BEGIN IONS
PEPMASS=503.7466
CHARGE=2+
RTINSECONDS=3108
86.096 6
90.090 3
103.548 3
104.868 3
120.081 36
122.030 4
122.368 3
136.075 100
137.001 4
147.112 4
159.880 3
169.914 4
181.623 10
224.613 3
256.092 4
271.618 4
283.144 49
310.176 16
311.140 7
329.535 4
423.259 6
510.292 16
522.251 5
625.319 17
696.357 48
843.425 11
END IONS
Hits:
1. FYSGELYK - 95%
Mods: none
Molecular formula: C49H67N9O14
Precursor mass error: -2.1 ppm
Explained intensity: 73%
Cleavages seen: 4 of 7
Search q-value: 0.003
Specificity: one end was not made by the enzyme
Stretches of unproven order: F1-Y2, S3-E5
Peak identities: 86.10 is imm. L/I; 120.08 is imm. F; 136.08 is imm. Y; 147.11 is y1; 283.14 is a2; 310.18 is y2; 311.14 is b2; 423.26 is y3; 696.36 is y6

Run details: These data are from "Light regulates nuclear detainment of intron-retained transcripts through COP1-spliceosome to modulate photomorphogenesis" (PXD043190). The sample comes from Arabidopsis thaliana. Sample conditions: genotype: DCS2 overexpression (YFP tag); treatment: immunoprecipitation bait DCS2 (YFP tag). Proteins were proteolysed with trypsin. Fragmentation was carried out by HCD, with Orbitrap Fusion as the instrument.